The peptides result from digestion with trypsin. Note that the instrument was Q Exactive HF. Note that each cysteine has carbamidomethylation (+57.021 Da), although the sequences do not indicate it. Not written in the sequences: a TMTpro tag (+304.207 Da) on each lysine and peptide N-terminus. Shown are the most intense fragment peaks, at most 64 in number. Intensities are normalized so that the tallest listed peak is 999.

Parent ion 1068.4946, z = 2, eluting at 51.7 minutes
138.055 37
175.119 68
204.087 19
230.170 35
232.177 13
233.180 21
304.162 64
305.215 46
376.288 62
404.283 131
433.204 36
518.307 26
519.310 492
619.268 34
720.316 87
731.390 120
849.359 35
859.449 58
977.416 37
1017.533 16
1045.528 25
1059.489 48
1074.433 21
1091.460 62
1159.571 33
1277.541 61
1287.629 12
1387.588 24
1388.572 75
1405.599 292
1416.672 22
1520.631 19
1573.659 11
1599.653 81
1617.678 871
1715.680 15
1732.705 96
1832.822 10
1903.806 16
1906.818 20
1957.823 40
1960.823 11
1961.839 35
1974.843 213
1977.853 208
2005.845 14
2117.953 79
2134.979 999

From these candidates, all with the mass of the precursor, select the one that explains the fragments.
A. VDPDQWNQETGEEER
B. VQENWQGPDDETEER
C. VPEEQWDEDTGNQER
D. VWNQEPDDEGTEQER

Option A, VDPDQWNQETGEEER. Ion matches (b and y): 22 for A, 7 for B, 6 for C and 6 for D.

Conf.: firm
Identified fragments: y_13 1617.678 | b_2 519.310 | y_11 1405.599 | b_1 404.283 | b_4 731.390 | y_14 1732.705 | y_6 720.316 | y_11-NH3 1388.572 | y_1 175.119 | y_2 304.162 | a_1 376.288 | y_9 1091.460 | y_10 1277.541 | b_5 859.449 | prec-H2O++ 1059.489 | whole tag 305.215 | y_8 977.416 | y_3 433.204 | y_7 849.359 | y_5 619.268 | b_7 1159.571 | b_6 1045.528 | y_11-H2O 1387.588 | b_9 1416.672 | y_9-NH3 1074.433 | y_12 1520.631 | a_6 1017.533 | y_14-NH3 1715.680 | b_8 1287.629 | b_13 1832.822